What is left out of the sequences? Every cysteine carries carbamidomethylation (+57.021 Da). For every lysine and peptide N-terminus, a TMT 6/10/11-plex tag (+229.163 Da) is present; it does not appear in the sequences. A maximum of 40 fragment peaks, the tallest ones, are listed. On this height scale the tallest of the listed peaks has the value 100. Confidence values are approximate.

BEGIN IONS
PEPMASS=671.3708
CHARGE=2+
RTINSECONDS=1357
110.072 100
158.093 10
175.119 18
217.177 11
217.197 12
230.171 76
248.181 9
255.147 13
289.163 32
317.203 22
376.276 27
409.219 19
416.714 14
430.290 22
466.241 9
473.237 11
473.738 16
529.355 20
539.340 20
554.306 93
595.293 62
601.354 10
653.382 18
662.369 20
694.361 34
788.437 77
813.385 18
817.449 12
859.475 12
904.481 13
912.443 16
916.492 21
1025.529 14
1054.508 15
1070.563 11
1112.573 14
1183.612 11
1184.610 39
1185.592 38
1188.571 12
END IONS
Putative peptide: SLVGSDAGPGPR
Probability: 0.99
PTMs: only the fixed ones | Backbone bonds with an ion: 8 of 11 | From protein: Complement C1q tumor necrosis factor-related protein 4 (C1qtnf4, A6HN85) | Taxon: Rattus norvegicus
Fragment matches:
mz,ion
158.093,y1-NH3
175.119,y1
230.171,intact tag
255.147,y2-NH3
317.203,b1
409.219,y4-NH3
430.290,b2
466.241,y5-NH3
529.355,b3
554.306,y6
662.369,prec-H2O++
788.437,b6
813.385,y9
859.475,b7
916.492,b8
1025.529,y11
1070.563,b10

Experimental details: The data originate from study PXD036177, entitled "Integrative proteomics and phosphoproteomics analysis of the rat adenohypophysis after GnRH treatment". organism=Rattus norvegicus. Sample details: material: adenohypophysis; multiplexed conditions: negative control and GnRH (gonadorelin) treated. Cleaved with trypsin. Instrument = Q Exactive HF; fragmentation = HCD.